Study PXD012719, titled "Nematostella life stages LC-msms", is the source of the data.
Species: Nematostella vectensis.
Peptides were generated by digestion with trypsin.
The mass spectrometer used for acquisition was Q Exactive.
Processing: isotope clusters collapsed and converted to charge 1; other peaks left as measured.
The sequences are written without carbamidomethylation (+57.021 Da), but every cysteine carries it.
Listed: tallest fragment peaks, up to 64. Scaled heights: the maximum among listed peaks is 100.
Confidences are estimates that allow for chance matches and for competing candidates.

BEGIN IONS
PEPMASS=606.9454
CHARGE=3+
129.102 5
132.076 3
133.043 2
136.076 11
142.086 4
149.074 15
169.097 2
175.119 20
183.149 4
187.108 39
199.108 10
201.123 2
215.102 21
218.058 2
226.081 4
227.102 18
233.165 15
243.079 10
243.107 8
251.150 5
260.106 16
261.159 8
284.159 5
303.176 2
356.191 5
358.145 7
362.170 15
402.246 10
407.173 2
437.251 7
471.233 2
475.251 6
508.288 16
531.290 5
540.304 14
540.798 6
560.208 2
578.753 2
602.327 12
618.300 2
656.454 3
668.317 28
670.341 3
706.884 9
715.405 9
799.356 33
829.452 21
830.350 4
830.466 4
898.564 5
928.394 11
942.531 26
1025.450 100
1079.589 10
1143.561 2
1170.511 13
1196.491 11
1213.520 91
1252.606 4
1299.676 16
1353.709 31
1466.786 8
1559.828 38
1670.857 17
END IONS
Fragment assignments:
  175.119 y1 +R
  437.251 y3 +YV
  508.288 y4 +A
  668.317 y5 +C
  799.356 y6 +M
  928.394 y7 +E
  1025.450 y8 +P
  578.753 y9++ +M
  215.102 b2 +DV
  362.170 b3 +F
  475.251 b4 +I
  187.108 a2
  358.145 internal MPE
  133.043 immonium C(cam)
  136.076 immonium Y
Possible sequences:
1) DVFISTMPEMCAYVR (99%)
Modified residues: only the fixed ones
Matched intensity: 38%
Bond coverage: 11 of 14
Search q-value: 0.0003
Species: Nematostella vectensis
Neutral mass: 1817.814 Da